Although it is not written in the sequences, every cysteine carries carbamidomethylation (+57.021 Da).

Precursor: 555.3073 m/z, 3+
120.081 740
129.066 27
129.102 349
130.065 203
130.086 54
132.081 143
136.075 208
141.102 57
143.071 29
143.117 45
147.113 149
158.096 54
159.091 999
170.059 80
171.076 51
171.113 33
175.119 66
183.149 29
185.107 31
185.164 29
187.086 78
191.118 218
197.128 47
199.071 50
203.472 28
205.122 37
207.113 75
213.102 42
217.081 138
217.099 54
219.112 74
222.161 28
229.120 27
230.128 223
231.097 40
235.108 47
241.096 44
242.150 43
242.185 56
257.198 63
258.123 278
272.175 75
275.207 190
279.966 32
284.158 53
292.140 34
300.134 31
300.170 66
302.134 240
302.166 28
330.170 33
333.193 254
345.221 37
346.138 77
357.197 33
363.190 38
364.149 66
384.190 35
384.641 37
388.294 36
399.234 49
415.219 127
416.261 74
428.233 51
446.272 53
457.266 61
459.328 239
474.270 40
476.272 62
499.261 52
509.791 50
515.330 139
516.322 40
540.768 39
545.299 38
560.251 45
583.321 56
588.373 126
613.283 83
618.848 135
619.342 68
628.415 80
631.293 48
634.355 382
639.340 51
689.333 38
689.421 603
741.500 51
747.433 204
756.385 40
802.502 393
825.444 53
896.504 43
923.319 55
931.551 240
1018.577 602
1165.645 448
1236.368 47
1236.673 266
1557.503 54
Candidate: AGLWAFSEITEAIKK
Est. probability: 99%
Runners-up: -
Monoisotopic mass: 1662.8981 Da; Bond coverage: 13 of 14; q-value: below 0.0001; Stretches of unproven order: A1-G2
Peak annotations: 159.091 -> Imm-W; 120.081 -> Imm-F; 689.421 -> y6; 1018.577 -> y9; 1165.645 -> y10; 802.502 -> y7; 129.102 -> y1-H2O; 258.123 -> internal WA; 1236.673 -> y11; 302.134 -> internal TEA; 931.551 -> y8; 459.328 -> y4; 230.128 -> internal WA-CO; 191.118 -> internal AF-CO; 275.207 -> y2; 147.113 -> y1; 217.081 -> internal SE; 618.848 -> y11²⁺; 415.219 -> internal ITEA; 588.373 -> y5; 346.138 -> internal FSE-H2O; 272.175 -> internal LW-CO; 207.113 -> internal FS-CO; 219.112 -> internal AF; 300.170 -> internal LW; 364.149 -> internal FSE; 257.198 -> y2-H2O; 457.266 -> y8-H2O²⁺; 583.321 -> y10²⁺; 242.185 -> internal IK; 130.086 -> y1-NH3; 217.099 -> internal FS-H2O; 499.261 -> b5; 428.233 -> b4; 509.791 -> y9²⁺; 199.071 -> internal SE-H2O; 235.108 -> internal FS; 143.117 -> internal GL-CO; 242.150 -> b3; 231.097 -> internal TE; 388.294 -> y3; 171.113 -> internal GL; 129.066 -> b2

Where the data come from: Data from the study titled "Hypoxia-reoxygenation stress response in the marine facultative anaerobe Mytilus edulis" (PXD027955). The sample comes from Mytilus edulis. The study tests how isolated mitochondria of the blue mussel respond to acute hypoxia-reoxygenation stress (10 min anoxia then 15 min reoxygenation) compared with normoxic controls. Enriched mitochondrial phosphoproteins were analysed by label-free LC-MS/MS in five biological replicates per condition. The sample: material: digestive gland mitochondria; extract: phosphoprotein enrichment; treatment: normoxic control. For digestion, trypsin was used. Measurements were performed with Q Exactive as the instrument.